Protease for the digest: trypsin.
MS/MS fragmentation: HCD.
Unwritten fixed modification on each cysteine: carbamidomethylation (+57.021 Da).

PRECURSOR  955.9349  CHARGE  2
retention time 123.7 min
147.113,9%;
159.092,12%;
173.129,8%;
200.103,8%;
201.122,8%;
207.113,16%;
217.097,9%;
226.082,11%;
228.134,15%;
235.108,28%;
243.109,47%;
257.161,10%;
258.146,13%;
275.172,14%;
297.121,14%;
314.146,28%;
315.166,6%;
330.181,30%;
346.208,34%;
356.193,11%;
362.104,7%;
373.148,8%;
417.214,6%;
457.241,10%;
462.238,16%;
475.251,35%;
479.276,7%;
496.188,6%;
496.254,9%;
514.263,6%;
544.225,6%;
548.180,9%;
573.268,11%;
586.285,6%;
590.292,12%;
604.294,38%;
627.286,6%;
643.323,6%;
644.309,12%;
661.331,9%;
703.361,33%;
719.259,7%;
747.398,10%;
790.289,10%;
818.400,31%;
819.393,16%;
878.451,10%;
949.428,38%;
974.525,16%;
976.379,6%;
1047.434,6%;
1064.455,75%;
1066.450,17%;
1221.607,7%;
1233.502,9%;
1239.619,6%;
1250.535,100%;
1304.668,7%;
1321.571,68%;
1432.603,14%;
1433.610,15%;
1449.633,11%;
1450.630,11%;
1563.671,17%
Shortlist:
* FSINQAWDMDVEEAQK [99%]
Molecular formula: C83H123N21O29S
Monoisotopic mass: 1909.8516 Da
Precursor error: +1.9 ppm
Share of listed intensity explained: 80%
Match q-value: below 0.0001
Neutral mass: 1909.855 Da
Order taken from the database: F1-S2, M9-D10
Peak annotations:
147.113,9% "y1";
159.092,12% "imm W";
173.129,8% "internal SI-CO";
200.103,8% "internal QA";
201.122,8% "internal SI";
207.113,16% "a2";
217.097,9% "b2-H2O";
226.082,11% "?";
228.134,15% "internal IN";
235.108,28% "b2";
243.109,47% "internal NQ";
257.161,10% "y2-H2O";
258.146,13% "y2-NH3";
275.172,14% "y2";
297.121,14% "?";
314.146,28% "internal NQA";
315.166,6% "internal SIN";
330.181,30% "b3-H2O";
346.208,34% "y3";
356.193,11% "internal INQ";
362.104,7% "internal DMD";
373.148,8% "internal AWD";
417.214,6% "?";
457.241,10% "y4-H2O";
462.238,16% "b4";
475.251,35% "y4";
479.276,7% "?";
496.188,6% "?";
496.254,9% "?";
514.263,6% "?";
544.225,6% "?";
548.180,9% "internal WDMD";
573.268,11% "b5-NH3";
586.285,6% "y5-H2O";
590.292,12% "b5";
604.294,38% "y5";
627.286,6% "?";
643.323,6% "b6-H2O";
644.309,12% "b6-NH3";
661.331,9% "b6";
703.361,33% "y6";
719.259,7% "?";
747.398,10% "?";
790.289,10% "?";
818.400,31% "?";
819.393,16% "?";
878.451,10% "?";
949.428,38% "y8";
974.525,16% "?";
976.379,6% "?";
1047.434,6% "y9-NH3";
1064.455,75% "y9";
1066.450,17% "?";
1221.607,7% "?";
1233.502,9% "y10-NH3";
1239.619,6% "?";
1250.535,100% "y10";
1304.668,7% "?";
1321.571,68% "y11";
1432.603,14% "y12-NH3";
1433.610,15% "y12-NH3 13C";
1449.633,11% "y12";
1450.630,11% "y12 13C";
1563.671,17% "y13"